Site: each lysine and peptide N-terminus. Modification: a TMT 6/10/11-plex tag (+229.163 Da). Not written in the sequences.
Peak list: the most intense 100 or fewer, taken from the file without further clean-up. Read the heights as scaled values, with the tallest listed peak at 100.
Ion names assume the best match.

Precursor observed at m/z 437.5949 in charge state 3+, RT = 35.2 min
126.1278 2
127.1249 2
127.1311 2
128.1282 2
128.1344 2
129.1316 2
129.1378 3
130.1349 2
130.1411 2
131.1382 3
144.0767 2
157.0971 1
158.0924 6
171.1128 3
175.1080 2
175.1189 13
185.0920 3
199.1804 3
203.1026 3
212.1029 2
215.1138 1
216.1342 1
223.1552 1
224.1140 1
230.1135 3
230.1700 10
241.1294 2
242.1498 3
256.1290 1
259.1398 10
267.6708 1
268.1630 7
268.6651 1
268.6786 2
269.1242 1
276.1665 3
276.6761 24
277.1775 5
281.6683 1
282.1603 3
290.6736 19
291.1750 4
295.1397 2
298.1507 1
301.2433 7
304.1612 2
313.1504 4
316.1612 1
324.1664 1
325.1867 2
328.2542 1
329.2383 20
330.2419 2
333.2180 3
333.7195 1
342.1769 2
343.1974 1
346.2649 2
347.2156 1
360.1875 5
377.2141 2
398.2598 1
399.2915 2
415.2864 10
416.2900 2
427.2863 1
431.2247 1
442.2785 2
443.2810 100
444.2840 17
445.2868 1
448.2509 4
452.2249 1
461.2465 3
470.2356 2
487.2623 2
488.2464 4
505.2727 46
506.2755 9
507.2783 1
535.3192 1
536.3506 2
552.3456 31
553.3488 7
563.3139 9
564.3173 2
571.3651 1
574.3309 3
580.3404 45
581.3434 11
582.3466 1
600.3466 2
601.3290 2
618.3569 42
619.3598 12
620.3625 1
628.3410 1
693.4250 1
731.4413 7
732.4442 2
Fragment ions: y1 = 175.1189, y2 = 276.1665, y3 = 377.2141, y4 = 448.2509, y5 = 505.2727, y6 = 618.3569, y7 = 731.4413, b1 = 329.2383, b2 = 443.2810, b3 = 580.3404, b3++ = 290.6736, b4 = 693.4250, b4++ = 347.2156, y1-NH3 = 158.0924, y2-NH3 = 259.1398, y3-NH3 = 360.1875, y4-NH3 = 431.2247, y5-H2O = 487.2623, y5-NH3 = 488.2464, y6-H2O = 600.3466, y6-NH3 = 601.3290, b3-NH3 = 563.3139, b3-H2O++ = 281.6683, b3-NH3++ = 282.1603, a1 = 301.2433, a2 = 415.2864, a3 = 552.3456, IG internal = 171.1128, TT-CO internal = 175.1080, TT-H2O internal = 185.0920, TT internal = 203.1026, GAT-H2O internal = 212.1029, GAT internal = 230.1135, IGA internal = 242.1498, IGAT internal = 343.1974, intact tag = 230.1700, reporter = 126.1278, reporter = 127.1249, reporter = 127.1311, reporter = 128.1282, reporter = 128.1344, reporter = 129.1316, reporter = 129.1378, reporter = 130.1349, reporter = 130.1411, reporter = 131.1382, b3++ isotope = 291.1750, b1 isotope = 330.2419, a2 isotope = 416.2900, b2 isotope = 444.2840, b2 2nd isotope = 445.2868, y5 isotope = 506.2755, y5 2nd isotope = 507.2783, a3 isotope = 553.3488, b3-NH3 isotope = 564.3173, b3 isotope = 581.3434, b3 2nd isotope = 582.3466, y6 isotope = 619.3598, y6 2nd isotope = 620.3625, y7 isotope = 732.4442
Leading candidate: VNHLIGATTR [99%]
PTMs: only the fixed ones | Precursor mass error: -3.1 ppm | Matched intensity: 84% | Bond coverage: 9 of 9 | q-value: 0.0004 | Protein match: GEO09635p1 (Dmel\CG13315, Q9VSU3) | Residues: 6-15 | Neutral mass: 1309.763 Da

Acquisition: Sample: Drosophila melanogaster. Recorded for this sample: run type: fraction series; strain: w1118; material: thorax (skeletal muscle), male; mixed conditions: age 1 week and 8 weeks; fraction: 5. The proteins were cleaved with trypsin. Instrument: Orbitrap Fusion, HCD.